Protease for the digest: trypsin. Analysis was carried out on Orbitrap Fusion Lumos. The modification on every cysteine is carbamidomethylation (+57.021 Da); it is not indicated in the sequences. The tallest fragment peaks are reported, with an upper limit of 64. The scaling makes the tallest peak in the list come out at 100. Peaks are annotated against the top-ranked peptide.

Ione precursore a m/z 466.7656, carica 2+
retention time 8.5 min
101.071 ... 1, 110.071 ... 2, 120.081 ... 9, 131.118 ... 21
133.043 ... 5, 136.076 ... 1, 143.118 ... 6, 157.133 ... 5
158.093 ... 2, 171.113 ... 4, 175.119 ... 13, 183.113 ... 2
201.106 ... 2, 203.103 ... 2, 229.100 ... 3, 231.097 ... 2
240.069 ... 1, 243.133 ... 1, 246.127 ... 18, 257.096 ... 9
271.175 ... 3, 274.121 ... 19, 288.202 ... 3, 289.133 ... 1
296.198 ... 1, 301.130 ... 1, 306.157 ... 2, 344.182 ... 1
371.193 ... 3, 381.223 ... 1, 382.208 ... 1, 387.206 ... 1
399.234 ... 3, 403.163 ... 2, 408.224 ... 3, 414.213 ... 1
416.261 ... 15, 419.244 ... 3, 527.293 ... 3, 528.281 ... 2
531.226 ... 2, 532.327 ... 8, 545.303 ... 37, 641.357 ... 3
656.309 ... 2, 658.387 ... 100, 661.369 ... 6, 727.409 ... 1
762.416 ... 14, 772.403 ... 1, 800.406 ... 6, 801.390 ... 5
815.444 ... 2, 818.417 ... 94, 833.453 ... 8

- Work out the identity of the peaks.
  {"y1 +R": 175.119, "y2 +M": 306.157, "y3 +I": 419.244, "y4 +L": 532.327, "y5 +E": 661.369, "y6 +T": 762.416, "y7 +A": 833.453, "b2 +VA": 171.113, "y1-NH3": 158.093, "y2-NH3": 289.133, "y7-H2O": 815.444, "y7-H2O++": 408.224, "a2": 143.118}

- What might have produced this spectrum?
  VATELIMR
Reliability: near certain, 99%
Probably co-isolated: ICLEQLR/2 at m/z 466.26, with b2 274.121, y2 288.202, b3 387.206, y3 416.261, y4 545.303, y5 658.387, y6 818.417